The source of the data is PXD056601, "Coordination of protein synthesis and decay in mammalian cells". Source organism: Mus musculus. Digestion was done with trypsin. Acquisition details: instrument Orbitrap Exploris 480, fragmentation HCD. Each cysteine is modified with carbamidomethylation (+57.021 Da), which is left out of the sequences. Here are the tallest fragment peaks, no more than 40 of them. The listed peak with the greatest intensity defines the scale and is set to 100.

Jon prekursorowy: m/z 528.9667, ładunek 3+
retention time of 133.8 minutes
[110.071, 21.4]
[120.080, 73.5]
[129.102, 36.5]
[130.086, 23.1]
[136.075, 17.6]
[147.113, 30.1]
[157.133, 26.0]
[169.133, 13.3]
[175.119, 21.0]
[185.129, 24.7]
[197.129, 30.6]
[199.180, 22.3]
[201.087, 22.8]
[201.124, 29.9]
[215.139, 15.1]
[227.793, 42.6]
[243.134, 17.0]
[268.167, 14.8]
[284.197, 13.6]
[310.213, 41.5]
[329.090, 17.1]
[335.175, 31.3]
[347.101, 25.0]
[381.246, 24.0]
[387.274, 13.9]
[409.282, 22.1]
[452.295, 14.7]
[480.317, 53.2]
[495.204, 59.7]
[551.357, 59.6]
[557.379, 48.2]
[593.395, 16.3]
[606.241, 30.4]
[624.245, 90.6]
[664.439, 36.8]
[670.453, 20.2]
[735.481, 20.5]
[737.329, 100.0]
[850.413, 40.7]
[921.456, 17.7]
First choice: APVLVALALIECGMK 99%
Monoisotopic mass: 1583.8779 Da | Backbone bonds with an ion: 11 of 14 | Protein match: Protein tyrosine phosphatase type IVA 2 (Ptp4a2, O70274) | Location: 108-122
Assignments:
[110.071, 21.4] (none)
[120.080, 73.5] (none)
[129.102, 36.5] (y1-H2O)
[130.086, 23.1] (y1-NH3)
[136.075, 17.6] (none)
[147.113, 30.1] (y1)
[157.133, 26.0] (AL-CO internal)
[169.133, 13.3] (PV-CO internal)
[175.119, 21.0] (none)
[185.129, 24.7] (AL internal)
[197.129, 30.6] (PV internal)
[199.180, 22.3] (none)
[201.087, 22.8] (none)
[201.124, 29.9] (none)
[215.139, 15.1] (IE-CO internal)
[227.793, 42.6] (none)
[243.134, 17.0] (IE internal)
[268.167, 14.8] (b3)
[284.197, 13.6] (LVA internal)
[310.213, 41.5] (PVL internal)
[329.090, 17.1] (ECG-H2O internal)
[335.175, 31.3] (y3)
[347.101, 25.0] (ECG internal)
[381.246, 24.0] (b4)
[387.274, 13.9] (none)
[409.282, 22.1] (PVLV internal)
[452.295, 14.7] (none)
[480.317, 53.2] (b5)
[495.204, 59.7] (y4)
[551.357, 59.6] (b6)
[557.379, 48.2] (none)
[593.395, 16.3] (none)
[606.241, 30.4] (y5-H2O)
[624.245, 90.6] (y5)
[664.439, 36.8] (b7)
[670.453, 20.2] (none)
[735.481, 20.5] (b8)
[737.329, 100.0] (y6)
[850.413, 40.7] (y7)
[921.456, 17.7] (y8)